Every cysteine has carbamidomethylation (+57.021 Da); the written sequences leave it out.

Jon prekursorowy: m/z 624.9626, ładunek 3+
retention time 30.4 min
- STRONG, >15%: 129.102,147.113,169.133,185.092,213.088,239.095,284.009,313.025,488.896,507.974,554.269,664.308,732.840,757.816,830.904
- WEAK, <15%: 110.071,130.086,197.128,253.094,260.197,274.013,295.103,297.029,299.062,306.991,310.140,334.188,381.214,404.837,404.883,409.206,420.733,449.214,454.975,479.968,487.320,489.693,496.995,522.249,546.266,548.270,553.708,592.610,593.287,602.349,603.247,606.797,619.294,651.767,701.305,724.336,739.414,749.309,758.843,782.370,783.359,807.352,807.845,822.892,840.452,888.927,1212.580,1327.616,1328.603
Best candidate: PDPVHN(deam)NEETHDQVLK
Confidence: 95%
PTMs: deamidation on N6 | Molecular formula: C79H121N23O30 | Backbone bonds with an ion: 13 of 15 | Protein match: Large ribosomal subunit protein mL42 (MRPL42, Q9Y6G3) | Location: 78-93 | Residues whose order the peaks leave open: N7-E9
Interpreted peaks:
  147.113 y1+ +K
  260.197 y2+ +L
  487.320 y4+ +QV
  602.349 y5+ +D
  739.414 y6+ +H
  840.452 y7+ +T
  420.733 y7++
  1212.580 y10+ +NEE
  606.797 y10++
  1327.616 y11+ +N(deam)
  664.308 y11++
  732.840 y12++ +H
  782.370 y13++ +V
  830.904 y14++ +P
  554.269 y14+++
  592.610 y15+++ +D
  213.088 b2+ +PD
  310.140 b3+ +P
  409.206 b4+ +V
  546.266 b5+ +H
  757.816 b13++
  807.352 b14++ +V
  129.102 y1-H2O+
  130.086 y1-NH3+
  724.336 y12-NH3++
  749.309 b13-NH3++
  185.092 a2+
  381.214 a4+
  619.294 p-NH3+++
  169.133 int PV-CO
  197.128 int PV
  253.094 int HN(deam)
  334.188 int PVH
  449.214 int DPVH
  110.071 imm. H

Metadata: Species sampled: Homo sapiens. Digestion protease: trypsin. The peptide ions were fragmented by HCD.